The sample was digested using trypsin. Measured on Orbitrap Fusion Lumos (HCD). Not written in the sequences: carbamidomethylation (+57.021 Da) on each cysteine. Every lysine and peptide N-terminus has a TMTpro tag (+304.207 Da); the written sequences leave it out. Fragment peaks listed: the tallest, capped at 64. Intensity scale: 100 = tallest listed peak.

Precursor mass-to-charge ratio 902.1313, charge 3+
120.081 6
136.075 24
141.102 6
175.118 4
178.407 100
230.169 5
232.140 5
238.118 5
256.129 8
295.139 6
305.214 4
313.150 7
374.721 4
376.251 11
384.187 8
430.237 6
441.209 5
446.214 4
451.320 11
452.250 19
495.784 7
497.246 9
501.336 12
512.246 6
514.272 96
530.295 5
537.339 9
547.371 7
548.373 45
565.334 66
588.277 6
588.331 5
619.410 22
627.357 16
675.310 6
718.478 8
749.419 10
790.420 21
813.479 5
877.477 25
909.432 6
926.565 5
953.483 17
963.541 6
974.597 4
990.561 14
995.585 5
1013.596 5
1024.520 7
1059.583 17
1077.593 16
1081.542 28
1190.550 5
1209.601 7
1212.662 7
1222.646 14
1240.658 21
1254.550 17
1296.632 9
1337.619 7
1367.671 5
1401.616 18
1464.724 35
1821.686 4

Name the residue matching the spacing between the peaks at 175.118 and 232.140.
The distance between the peaks is 57.022, which fits the residue mass of glycine (G), 57.021.

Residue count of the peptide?
Peptide length = 22 residues.

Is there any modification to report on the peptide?
Yes, specifically oxidation on M1.

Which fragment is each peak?
175.118 y1 +R | 232.140 y2 +G | 514.272 y5 +PGQ | 627.357 y6 +I | 790.420 y7 +Y | 953.483 y8 +Y | 1024.520 y9 +A | 1081.542 y10 +G | 1209.601 y11 +Q | 1296.632 y12 +S | 1367.671 y13 +A | 1464.724 y14 +P | 452.250 b1 +M[Oxidation] | 565.334 b2 +I | 749.419 b4 +PS | 877.477 b5 +Q | 990.561 b6 +I | 1077.593 b7 +S | 1240.658 b8 +Y | 497.246 y5-NH3 | 501.336 b2-CH4SO | 813.479 b5-CH4SO | 926.565 b6-CH4SO | 1013.596 b7-CH4SO | 1059.583 b7-H2O | 1222.646 b8-H2O | 537.339 a2 | 1212.662 a8 | 238.118 int PAS-H2O | 256.129 int PAS | 295.139 int PSQ-H2O | 313.150 int PSQ | 384.187 int PASQ | 441.209 int PASQG | 512.246 int PASQGA | 136.075 imm. Y | 305.214 intact tag

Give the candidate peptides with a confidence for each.
M[Oxidation]IPSQISYPASQGAYYIPGQGR (0.99)

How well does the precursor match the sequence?
+2.6 ppm, based on a calculated m/z of 902.1290.